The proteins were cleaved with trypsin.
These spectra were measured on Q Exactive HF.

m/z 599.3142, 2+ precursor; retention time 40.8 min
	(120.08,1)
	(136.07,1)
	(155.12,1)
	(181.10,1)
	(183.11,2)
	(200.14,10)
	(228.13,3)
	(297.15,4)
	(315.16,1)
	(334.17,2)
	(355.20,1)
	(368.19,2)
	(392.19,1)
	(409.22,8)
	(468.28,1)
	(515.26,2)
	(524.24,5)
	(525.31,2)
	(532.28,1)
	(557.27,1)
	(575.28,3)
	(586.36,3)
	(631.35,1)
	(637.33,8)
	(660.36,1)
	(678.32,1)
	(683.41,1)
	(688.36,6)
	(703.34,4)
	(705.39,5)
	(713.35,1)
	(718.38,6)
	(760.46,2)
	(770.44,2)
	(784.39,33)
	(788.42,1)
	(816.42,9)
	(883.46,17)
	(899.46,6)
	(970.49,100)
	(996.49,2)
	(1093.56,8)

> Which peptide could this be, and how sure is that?
NISVFLDRYA
Estimated confidence: 99%

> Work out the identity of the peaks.
* 120.08 = F immonium
* 136.07 = Y immonium
* 200.14 = a2
* 228.13 = b2
* 297.15 = b3-H2O
* 315.16 = b3
* 334.17 = int. SVF
* 392.19 = y3-NH3
* 409.22 = y3
* 524.24 = y4
* 532.28 = int. FLDR
* 637.33 = y5
* 784.39 = y6
* 883.46 = y7
* 970.49 = y8

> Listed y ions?
y3, y4, y5, y6, y7 and y8.